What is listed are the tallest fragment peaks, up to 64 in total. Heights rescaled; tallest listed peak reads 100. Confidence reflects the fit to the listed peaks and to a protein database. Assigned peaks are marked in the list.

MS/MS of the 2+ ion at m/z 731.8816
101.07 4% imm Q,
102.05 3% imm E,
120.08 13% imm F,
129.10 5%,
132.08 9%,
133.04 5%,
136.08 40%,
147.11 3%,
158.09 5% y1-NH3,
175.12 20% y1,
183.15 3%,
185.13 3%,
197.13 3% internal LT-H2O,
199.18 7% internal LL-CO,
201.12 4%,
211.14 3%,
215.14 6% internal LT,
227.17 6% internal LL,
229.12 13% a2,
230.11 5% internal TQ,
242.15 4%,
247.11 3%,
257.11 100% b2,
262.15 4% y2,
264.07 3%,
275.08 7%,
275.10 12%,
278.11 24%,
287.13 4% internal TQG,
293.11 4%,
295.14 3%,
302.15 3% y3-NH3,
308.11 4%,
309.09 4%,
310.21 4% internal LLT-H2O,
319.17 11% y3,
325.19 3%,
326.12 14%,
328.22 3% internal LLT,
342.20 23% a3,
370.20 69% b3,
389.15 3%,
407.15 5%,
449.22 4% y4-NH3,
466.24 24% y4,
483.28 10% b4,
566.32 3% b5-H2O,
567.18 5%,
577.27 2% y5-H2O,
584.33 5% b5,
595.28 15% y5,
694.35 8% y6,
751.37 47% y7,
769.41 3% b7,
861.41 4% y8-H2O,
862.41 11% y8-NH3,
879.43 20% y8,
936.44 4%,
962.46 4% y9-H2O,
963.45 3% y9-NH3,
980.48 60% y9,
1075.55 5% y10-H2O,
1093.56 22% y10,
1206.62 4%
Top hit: [Formyl]-EVLLTQGVEFGSR (confidence 90%)
Modified residues: formylation on the N-terminus; Calculated mass: 1461.7464 Da; Measured neutral mass: 1461.749 Da; Order not fixed by the main ion series: E1-V2

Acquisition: The protein sample was treated with trypsin for digestion. Instrument used: Q Exactive.